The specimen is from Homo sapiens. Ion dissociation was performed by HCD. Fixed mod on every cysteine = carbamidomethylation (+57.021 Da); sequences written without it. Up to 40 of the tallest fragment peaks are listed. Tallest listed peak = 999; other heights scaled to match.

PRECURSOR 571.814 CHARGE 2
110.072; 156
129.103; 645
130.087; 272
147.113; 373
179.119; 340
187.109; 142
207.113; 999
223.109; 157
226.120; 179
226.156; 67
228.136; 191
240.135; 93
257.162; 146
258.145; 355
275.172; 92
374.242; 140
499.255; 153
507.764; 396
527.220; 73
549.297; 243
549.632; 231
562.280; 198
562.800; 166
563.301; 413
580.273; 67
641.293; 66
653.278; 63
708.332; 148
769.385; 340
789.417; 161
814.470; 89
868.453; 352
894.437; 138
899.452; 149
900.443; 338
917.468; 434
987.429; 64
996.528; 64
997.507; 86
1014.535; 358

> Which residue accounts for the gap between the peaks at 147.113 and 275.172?
The interval measures 128.059 and matches glutamine (Q), residue mass 128.059.

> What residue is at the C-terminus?
Lysine (K).

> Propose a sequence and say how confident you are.
KPQNTAEVQK, 99%

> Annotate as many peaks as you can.
129.103 y1-H2O | 130.087 y1-NH3 | 147.113 y1 | 226.120 internal PQ | 226.156 b2 | 228.136 internal VQ | 257.162 y2-H2O | 258.145 y2-NH3 | 275.172 y2 | 374.242 y3 | 499.255 y9-NH3^2 | 507.764 y9^2 | 562.800 parent-H2O^2 | 563.301 parent-NH3^2 | 641.293 internal PQNTAE | 769.385 b7 | 789.417 y7 | 868.453 b8 | 899.452 y8-H2O | 900.443 y8-NH3 | 917.468 y8 | 996.528 b9 | 997.507 y9-NH3 | 1014.535 y9

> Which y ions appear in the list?
y1, y2, y3, y7, y8 and y9.

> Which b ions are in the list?
b2, b7, b8 and b9.

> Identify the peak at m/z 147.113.
The annotation at m/z 147.113 is y1, which stands for the last residue (K), charge 1+.